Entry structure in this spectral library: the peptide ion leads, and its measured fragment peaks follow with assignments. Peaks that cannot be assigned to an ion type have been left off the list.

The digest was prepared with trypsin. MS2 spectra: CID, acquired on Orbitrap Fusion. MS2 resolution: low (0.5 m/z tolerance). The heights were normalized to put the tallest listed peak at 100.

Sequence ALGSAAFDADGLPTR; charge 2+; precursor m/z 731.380
(355.2,6%) y3-H2O+
(373.2,100%) y3+
(374.2,12%) y3+ iso1
(382.2,8%) b5-H2O+
(400.2,7%) b5+
(453.2,17%) b6-H2O+
(471.3,12%) b6+
(486.3,12%) y4+
(543.3,42%) y5+
(544.3,11%) y5+ iso1
(600.3,14%) b7-H2O+
(618.3,14%) b7+
(630.4,6%) y13-H2O++
(639.5,17%) y13++
(658.3,25%) y6+
(696.1,7%) y14++
(722.4,25%) prec-H2O++
(804.4,7%) b9+
(844.4,43%) y8+
(845.4,17%) y8+ iso1
(919.5,15%) b10+
(991.5,65%) y9+
(992.5,20%) y9+ iso1
(1062.5,41%) y10+
(1063.5,18%) y10+ iso1
(1071.5,25%) b12-H2O+
(1072.6,9%) b12-H2O+ iso1
(1089.5,39%) b12+
(1090.5,20%) b12+ iso1
(1133.6,17%) y11+
(1277.6,8%) y13+
Certainty: high, 99%

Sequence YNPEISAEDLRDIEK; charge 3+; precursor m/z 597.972
(261.1,4%) b2-NH3+
(278.2,16%) b2+
(505.9,27%) y13+++
(588.5,8%) y10++
(709.5,2%) y12++
(758.0,100%) y13++
Certainty: high, 99%